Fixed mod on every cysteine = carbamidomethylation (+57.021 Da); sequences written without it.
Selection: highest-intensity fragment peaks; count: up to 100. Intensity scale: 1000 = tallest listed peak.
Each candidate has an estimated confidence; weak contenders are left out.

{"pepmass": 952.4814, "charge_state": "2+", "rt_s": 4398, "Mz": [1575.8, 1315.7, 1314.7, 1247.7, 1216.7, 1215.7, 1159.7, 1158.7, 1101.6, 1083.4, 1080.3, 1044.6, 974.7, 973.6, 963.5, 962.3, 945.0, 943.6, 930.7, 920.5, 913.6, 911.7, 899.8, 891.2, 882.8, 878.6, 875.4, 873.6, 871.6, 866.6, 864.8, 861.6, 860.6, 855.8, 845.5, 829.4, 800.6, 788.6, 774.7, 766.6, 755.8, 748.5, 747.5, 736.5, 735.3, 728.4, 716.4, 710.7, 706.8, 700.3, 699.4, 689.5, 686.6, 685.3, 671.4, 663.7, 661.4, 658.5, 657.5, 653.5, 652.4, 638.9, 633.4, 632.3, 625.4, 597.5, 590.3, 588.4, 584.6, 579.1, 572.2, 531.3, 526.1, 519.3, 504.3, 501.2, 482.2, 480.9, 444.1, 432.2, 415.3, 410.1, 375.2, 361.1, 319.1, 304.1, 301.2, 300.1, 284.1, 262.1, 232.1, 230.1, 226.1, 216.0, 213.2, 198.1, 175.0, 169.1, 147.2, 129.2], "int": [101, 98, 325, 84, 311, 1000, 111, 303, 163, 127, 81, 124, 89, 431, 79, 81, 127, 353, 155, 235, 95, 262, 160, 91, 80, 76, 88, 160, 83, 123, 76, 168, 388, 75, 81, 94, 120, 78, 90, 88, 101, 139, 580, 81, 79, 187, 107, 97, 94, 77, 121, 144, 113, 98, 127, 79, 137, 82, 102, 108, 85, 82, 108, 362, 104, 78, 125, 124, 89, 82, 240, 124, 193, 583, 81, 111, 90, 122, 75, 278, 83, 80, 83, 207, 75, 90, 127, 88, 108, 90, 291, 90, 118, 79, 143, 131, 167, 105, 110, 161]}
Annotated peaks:
* 175.0 = y1
* 232.1 = y2
* 361.1 = y3
* 432.2 = y4
* 519.3 = y5
* 632.3 = y6
* 747.5 = y7
* 860.6 = y8
* 973.6 = y9
* 1101.6 = y10
* 1158.7 = y11
* 1215.7 = y12
* 1314.7 = y13
* 1575.8 = y16
* 788.6 = y16++
* 873.6 = y18++
* 216.0 = b3
* 590.3 = b7
* 689.5 = b8
* 1044.6 = b12
* 501.2 = y5-H2O
* 864.8 = y18-H2O++
* 198.1 = b3-H2O
* 572.2 = b7-H2O
* 671.4 = b8-H2O
* 728.4 = b9-H2O
* 301.2 = a4
* 661.4 = a8
* 415.3 = a6 or y4-NH3
* 943.6 = parent-H2O++
* 633.4 = y6 isotope
* 748.5 = y7 isotope
* 861.6 = y8 isotope
* 974.7 = y9 isotope
* 1159.7 = y11 isotope
* 1216.7 = y12 isotope
* 1315.7 = y13 isotope
Best candidate: ASGLGGM[+15.9949]VGGQLLDLSAEGR
P(correct): 0.99
Calculated mass: 1902.9469 Da; Mass error: +0.7 ppm; Bond coverage: 16 of 19; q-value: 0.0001

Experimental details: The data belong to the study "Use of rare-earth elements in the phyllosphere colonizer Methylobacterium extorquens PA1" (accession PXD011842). Source species: Methylorubrum extorquens PA1. Proteins were cut into peptides with trypsin. These are HCD spectra acquired on Orbitrap Fusion. Fragment masses are of low resolution, good to about 0.5 m/z.